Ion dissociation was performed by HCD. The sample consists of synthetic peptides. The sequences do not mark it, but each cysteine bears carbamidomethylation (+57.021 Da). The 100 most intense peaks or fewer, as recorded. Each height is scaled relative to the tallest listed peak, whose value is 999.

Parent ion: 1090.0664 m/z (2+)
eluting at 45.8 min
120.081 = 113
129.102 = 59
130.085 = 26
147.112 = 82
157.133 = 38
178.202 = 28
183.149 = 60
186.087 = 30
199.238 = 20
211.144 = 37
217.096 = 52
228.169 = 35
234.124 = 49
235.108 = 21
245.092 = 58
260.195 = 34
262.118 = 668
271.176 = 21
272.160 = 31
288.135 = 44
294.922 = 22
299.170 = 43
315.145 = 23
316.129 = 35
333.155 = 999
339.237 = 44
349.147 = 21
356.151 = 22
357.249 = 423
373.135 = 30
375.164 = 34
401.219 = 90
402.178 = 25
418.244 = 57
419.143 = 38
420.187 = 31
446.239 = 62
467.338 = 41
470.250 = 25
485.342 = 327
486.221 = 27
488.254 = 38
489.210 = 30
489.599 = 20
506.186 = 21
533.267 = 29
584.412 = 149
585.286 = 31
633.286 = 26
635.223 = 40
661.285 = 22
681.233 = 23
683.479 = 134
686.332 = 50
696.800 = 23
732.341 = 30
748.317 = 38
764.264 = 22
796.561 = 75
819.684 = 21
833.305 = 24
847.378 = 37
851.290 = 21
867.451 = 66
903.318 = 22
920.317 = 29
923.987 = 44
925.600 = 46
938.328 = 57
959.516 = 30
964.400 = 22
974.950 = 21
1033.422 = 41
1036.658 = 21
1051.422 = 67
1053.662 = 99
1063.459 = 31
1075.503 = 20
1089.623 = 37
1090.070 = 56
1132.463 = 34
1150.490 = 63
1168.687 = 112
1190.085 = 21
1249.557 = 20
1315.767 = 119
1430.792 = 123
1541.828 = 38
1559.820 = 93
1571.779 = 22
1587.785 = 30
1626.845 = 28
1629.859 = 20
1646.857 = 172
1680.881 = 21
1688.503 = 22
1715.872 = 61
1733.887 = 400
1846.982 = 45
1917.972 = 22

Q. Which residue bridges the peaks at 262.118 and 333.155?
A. Delta = 71.037; match: alanine (A) (residue mass 71.037).

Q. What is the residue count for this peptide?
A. The peptide has 19 residues.

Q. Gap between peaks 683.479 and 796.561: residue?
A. The interval measures 113.082 and matches leucine or isoleucine (L/I), residue mass 113.084.

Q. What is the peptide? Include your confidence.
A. FNAISSEDFDQELVVKPIK
Certainty: near certain
Runners-up: none found

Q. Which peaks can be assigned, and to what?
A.
mz,ion
333.155,b3
262.118,b2
357.249,y3
1733.887,y15
485.342,y4
1646.857,y14
584.412,y5
683.479,y6
1430.792,y12
1315.767,y11
120.081,imm. F
1168.687,y10
1053.662,y9
1559.820,y13
147.112,y1
796.561,y7
867.451,y15++
446.239,b4
1715.872,y15-H2O
183.149,int PI-CO
129.102,y1-H2O
245.092,b2-NH3
418.244,a4
1090.070,precursor++
234.124,a2
925.600,y8
1846.982,y16
923.987,y16++
339.237,y3-H2O
299.170,int NAI
419.143,int SSED
1541.828,y13-H2O
211.144,int PI
316.129,b3-NH3
228.169,int VK
260.195,y2
272.160,int AIS
959.516,y17++
373.135,int DQE
186.087,int NA
533.267,b5
486.221,int DQEL
130.085,y1-NH3
315.145,b3-H2O
506.186,int DFDQ

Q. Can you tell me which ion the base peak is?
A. mz=333.155; ion=b3; description=the first 3 residues (FNA), charge 1+

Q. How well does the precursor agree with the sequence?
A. Computed m/z 1090.0677, giving -1.2 ppm error.

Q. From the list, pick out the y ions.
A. y1, y2, y3, y4, y5, y6, y7, y8, y9, y10, y11, y12, y13, y14, y15, y16 and y17.

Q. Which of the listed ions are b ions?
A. b2, b3, b4 and b5.